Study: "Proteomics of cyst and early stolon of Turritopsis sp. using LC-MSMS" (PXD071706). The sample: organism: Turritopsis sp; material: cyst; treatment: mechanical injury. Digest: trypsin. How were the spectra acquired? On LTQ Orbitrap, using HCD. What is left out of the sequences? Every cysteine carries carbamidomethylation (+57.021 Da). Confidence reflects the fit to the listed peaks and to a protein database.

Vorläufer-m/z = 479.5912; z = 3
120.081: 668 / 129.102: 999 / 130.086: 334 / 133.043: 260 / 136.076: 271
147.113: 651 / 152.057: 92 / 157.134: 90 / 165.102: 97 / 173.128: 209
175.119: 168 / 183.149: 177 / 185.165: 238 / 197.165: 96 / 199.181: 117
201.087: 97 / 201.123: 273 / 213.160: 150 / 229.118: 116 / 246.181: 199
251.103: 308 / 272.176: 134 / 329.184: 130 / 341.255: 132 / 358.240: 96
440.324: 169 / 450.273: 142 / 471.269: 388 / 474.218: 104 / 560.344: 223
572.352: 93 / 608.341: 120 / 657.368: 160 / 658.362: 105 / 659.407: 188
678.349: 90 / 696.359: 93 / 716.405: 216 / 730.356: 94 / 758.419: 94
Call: K(me)VVVCDNGTGFVK
Assignment confidence: 65%
Also possible: KVVVCD(me)NGTGFVK [10%]
These differ only in where the modification sits.
Precursor neutral mass: 1435.752 Da
Peaks accounted for for the first candidate: imm(F) = 120.08, y1-H2O = 129.10, y1-NH3 = 130.09, imm(C(cam)) = 133.04, y1 = 147.11, y2 = 246.18, b3 = 341.26, b4 = 440.32, y4 = 450.27, y6 = 608.34